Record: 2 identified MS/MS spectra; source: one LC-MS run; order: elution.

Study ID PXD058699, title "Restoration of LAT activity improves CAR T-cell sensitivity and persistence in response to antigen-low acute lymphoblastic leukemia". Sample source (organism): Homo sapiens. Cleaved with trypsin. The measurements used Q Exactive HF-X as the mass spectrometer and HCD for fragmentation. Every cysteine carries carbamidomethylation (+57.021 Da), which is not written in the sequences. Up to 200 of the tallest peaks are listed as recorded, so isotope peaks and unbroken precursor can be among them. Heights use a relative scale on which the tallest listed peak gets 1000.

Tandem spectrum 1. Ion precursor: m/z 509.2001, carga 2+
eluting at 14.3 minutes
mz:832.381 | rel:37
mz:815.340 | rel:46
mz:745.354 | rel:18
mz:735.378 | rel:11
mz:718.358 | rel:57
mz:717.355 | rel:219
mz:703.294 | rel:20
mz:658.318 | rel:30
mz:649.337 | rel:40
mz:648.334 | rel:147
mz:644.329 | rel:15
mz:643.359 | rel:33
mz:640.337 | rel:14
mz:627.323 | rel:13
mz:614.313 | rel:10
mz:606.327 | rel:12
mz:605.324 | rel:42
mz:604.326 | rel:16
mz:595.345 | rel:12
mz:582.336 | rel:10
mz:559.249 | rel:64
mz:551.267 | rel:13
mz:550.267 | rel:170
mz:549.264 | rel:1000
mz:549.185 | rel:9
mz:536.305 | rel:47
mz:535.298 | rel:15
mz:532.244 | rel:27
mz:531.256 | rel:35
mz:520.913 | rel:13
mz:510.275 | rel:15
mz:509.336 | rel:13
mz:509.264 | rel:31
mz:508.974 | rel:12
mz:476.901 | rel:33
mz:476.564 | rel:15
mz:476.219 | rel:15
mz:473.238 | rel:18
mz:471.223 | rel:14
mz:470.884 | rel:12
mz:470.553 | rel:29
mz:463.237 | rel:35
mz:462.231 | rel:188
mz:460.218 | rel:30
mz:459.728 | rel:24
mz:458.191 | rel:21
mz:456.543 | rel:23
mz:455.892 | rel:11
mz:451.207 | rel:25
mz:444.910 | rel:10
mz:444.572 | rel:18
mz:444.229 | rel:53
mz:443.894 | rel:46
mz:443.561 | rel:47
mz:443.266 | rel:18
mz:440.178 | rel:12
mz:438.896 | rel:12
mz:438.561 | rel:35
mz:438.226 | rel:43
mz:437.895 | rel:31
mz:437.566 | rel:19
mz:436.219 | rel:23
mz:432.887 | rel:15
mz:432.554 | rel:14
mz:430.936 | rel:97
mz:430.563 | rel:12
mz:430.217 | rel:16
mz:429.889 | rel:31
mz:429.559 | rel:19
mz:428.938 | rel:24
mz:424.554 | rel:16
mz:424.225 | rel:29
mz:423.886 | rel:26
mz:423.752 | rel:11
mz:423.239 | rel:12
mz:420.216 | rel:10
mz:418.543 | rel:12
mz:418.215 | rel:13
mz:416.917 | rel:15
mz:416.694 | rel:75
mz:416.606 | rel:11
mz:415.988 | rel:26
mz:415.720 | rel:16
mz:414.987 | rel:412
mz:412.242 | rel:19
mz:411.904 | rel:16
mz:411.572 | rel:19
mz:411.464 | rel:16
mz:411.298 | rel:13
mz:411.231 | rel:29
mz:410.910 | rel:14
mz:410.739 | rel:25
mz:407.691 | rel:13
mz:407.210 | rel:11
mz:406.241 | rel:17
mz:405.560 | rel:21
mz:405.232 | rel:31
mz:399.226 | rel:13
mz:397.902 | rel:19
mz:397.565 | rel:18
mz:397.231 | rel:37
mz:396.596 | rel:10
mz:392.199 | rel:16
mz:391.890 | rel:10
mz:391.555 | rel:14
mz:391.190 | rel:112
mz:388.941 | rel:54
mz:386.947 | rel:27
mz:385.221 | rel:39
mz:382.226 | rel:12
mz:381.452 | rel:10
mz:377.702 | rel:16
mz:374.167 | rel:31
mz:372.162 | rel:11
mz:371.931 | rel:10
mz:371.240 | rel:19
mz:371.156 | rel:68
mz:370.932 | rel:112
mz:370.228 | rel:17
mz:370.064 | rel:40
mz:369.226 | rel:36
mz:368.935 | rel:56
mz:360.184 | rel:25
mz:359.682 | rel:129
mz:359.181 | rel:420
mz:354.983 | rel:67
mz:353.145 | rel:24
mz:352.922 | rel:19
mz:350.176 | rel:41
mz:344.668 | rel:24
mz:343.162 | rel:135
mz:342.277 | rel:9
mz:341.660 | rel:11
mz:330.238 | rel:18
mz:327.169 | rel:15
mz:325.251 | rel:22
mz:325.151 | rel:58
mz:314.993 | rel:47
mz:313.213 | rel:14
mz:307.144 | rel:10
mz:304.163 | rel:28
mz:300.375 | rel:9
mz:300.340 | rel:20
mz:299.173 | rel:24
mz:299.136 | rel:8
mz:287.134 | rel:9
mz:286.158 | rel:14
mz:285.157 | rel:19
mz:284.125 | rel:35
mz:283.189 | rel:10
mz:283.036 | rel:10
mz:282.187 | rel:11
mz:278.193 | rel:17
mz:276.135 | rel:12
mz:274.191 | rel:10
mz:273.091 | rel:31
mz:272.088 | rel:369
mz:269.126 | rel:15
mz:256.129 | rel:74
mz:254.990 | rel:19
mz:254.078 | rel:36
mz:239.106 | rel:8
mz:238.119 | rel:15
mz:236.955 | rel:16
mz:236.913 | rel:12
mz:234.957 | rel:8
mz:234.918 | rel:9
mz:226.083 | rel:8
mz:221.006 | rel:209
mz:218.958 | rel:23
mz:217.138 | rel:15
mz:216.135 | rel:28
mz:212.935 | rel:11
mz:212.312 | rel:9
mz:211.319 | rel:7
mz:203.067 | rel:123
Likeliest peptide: SDS(+79.97)VSASER (99%)
Modified residues: phosphorylation on S3
Theoretical neutral mass: 1016.3812 Da
Order not shown by the fragments: S1-D2, E8-R9
Fragment matches:
- 203.067: b2
- 272.088: b3-H3PO4
- 273.091: b3-H3PO4 iso1
- 283.036: int(DS(+79.97))
- 287.134: y2-NH3
- 304.163: y2
- 359.181: y7-H3PO4(2+)
- 359.682: y7-H3PO4(2+) iso1
- 360.184: y7-H3PO4(2+) iso2
- 370.064: b3
- 371.156: b4-H3PO4
- 372.162: b4-H3PO4 iso1
- 374.167: y3-NH3
- 391.190: y3
- 416.694: y8-H3PO4(2+)
- 444.229: y4-H2O
- 458.191: b5-H3PO4
- 460.218: parent-H3PO4(2+)
- 462.231: y4
- 463.237: y4 iso1
- 531.256: y5-H2O
- 532.244: y5-NH3
- 549.264: y5
- 550.267: y5 iso1
- 551.267: y5 iso2
- 648.334: y6
- 649.337: y6 iso1
- 717.355: y7-H3PO4
- 718.358: y7-H3PO4 iso1
- 815.340: y7
- 832.381: y8-H3PO4

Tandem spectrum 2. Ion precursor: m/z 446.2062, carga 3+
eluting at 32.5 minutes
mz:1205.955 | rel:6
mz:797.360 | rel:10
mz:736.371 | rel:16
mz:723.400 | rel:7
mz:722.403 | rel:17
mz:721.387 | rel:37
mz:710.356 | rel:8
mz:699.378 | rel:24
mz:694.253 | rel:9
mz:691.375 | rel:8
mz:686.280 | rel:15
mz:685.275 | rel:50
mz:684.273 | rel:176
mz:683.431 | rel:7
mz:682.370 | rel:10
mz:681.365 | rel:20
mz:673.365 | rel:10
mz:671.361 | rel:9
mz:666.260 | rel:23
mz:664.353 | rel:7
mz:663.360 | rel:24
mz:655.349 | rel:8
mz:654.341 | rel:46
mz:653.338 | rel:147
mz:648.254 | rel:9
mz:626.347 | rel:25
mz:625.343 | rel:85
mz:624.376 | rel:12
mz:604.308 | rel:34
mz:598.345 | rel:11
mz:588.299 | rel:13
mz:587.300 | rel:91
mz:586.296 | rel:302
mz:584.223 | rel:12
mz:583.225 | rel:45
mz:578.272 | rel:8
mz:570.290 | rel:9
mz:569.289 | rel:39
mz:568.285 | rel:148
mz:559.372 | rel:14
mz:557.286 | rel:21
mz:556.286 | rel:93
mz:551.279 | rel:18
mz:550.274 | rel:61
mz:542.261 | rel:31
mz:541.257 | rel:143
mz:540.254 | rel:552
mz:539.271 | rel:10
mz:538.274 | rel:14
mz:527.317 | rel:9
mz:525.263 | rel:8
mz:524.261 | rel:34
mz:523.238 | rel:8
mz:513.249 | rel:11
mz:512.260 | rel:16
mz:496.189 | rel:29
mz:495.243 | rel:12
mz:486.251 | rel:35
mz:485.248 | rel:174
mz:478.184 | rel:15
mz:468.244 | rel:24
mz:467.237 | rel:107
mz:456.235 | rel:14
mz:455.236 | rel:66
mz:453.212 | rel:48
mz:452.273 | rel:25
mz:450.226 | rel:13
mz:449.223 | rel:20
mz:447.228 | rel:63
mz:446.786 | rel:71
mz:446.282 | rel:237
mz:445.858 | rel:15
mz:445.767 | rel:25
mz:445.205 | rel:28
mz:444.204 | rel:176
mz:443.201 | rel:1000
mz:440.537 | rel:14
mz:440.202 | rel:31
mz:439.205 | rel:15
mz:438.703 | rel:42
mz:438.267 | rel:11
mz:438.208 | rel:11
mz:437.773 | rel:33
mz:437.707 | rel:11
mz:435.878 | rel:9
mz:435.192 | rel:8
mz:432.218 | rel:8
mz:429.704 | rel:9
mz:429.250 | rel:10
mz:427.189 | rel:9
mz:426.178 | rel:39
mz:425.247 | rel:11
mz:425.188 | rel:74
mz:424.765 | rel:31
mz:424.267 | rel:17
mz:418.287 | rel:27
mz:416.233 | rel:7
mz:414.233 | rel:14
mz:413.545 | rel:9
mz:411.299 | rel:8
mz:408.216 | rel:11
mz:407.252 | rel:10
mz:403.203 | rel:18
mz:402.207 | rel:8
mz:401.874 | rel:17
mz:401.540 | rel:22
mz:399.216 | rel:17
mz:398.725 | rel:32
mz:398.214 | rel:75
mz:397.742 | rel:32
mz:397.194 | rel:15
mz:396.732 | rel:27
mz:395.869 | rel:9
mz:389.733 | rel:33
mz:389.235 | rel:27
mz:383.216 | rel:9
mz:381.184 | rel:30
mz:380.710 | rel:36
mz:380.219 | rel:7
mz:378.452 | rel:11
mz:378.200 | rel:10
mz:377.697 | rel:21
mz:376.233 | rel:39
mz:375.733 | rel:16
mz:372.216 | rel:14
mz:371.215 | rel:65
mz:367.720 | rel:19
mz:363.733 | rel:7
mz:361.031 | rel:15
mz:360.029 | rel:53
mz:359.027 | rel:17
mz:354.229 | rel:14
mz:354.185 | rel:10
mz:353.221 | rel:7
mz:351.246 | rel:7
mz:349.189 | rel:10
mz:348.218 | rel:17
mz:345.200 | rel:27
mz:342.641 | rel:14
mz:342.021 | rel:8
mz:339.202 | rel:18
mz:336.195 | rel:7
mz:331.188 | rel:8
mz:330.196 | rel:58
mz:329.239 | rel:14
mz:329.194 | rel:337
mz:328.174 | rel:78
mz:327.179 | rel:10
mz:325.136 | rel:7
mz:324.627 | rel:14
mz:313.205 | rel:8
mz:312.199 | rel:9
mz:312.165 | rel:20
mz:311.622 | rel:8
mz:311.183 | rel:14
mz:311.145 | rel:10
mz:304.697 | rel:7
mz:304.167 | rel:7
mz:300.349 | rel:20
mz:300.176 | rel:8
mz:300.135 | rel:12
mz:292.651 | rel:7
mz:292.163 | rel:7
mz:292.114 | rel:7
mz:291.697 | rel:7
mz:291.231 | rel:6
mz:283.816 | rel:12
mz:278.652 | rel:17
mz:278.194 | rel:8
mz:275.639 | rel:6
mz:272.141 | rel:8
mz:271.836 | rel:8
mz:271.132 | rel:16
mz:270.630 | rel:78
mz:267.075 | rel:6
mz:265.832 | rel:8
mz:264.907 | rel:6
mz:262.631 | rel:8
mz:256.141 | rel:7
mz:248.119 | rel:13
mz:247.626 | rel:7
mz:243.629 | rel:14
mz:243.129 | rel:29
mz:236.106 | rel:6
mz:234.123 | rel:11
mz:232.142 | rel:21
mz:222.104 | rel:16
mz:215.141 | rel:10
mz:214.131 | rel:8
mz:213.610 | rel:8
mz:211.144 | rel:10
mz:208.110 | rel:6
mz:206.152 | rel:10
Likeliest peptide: RGNDPLTSS(+79.97)PGR (98%)
Modified residues: phosphorylation on S9
Theoretical neutral mass: 1335.5932 Da
Order not shown by the fragments: R1-G2, G11-R12
Fragment matches:
- 211.144: int(PL)
- 214.131: b2
- 215.141: int(LT)
- 222.104: b4(2+)
- 232.142: y2
- 243.129: y5-H3PO4(2+)
- 243.629: y5-H3PO4(2+) iso1
- 270.630: b5(2+)
- 271.132: b5(2+) iso1
- 292.114: y5(2+)
- 300.176: a3
- 311.145: b3-NH3
- 311.183: y3-H2O
- 312.165: y3-NH3
- 328.174: b3
- 329.194: y3
- 330.196: y3 iso1
- 342.641: y6(2+)
- 377.697: b7(2+)
- 378.200: b7(2+) iso1
- 398.214: y4-H3PO4
- 398.725: y8-H3PO4(2+)
- 399.216: y4-H3PO4 iso1
- 413.545: parent-H3PO4(3+)
- 425.188: b4-H2O
- 426.178: b4-NH3
- 438.703: y8-H2O(2+)
- 439.205: y8-H2O(2+) iso1
- 440.202: parent-H2O(3+)
- 440.537: parent-H2O(3+) iso1
- 443.201: b4
- 444.204: b4 iso1
- 445.205: b4 iso2
- 478.184: y4-H2O
- 485.248: y5-H3PO4
- 486.251: y5-H3PO4 iso1
- 496.189: y4
- 512.260: a5
- 540.254: b5
- 541.257: b5 iso1
- 542.261: b5 iso2
- 583.225: y5
- 584.223: y5 iso1
- 586.296: y6-H3PO4
- 587.300: y6-H3PO4 iso1
- 588.299: y6-H3PO4 iso2
- 625.343: a6
- 626.347: a6 iso1
- 653.338: b6
- 654.341: b6 iso1
- 655.349: b6 iso2
- 666.260: y6-H2O
- 684.273: y6
- 685.275: y6 iso1
- 686.280: y6 iso2
- 699.378: y7-H3PO4
- 736.371: b7-H2O
- 797.360: y7